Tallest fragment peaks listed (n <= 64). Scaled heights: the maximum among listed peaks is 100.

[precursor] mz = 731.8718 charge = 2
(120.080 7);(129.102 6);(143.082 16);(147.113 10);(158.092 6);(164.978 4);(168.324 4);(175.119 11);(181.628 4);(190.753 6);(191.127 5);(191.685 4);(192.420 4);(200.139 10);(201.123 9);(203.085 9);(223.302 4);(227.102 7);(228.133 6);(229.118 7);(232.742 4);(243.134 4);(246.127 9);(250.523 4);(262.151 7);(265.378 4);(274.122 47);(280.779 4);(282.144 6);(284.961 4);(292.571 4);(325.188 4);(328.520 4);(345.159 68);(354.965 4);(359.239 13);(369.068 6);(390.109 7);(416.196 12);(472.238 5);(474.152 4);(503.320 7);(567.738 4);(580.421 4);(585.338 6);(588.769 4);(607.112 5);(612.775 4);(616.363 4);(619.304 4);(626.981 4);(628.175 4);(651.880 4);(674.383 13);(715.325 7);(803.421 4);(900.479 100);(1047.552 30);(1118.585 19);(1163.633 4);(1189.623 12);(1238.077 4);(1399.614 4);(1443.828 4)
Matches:
#1 (carb)-VMAAFPELSDLAR | 0.99
Chemical formula: C64H103N17O20S | Error: +0.3 ppm | Matched intensity: 65% | Bond coverage: 9 of 12 | Source protein: Probable ribonuclease ZC3H12D (ZC3H12D, A2A288) | Position in protein: 497-509 | Taxon: Homo sapiens
Ion assignments: y1+ 175.119, y3+ 359.239, y6+ 674.383, y7+ 803.421, y8+ 900.479, y9+ 1047.552, y10+ 1118.585, y11+ 1189.623, b1+ 143.082, b2+ 274.122, b3+ 345.159, b4+ 416.196, y1-NH3+ 158.092, a2+ 246.127, internal-LS 201.123, internal-MA 203.085, internal-PE 227.102, internal-DL 229.118, internal-EL 243.134, Imm-F 120.080

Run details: Source species: Homo sapiens. Sample conditions: clinical group: histologically normal; time: adult; material: CD4+ T cells; extract: basic reversed-phase peptide fractionation; method: basic reversed-phase fractionation, LTQ Orbitrap Elite; fraction: 14. Proteolytic enzyme: trypsin. Ion dissociation was performed by HCD.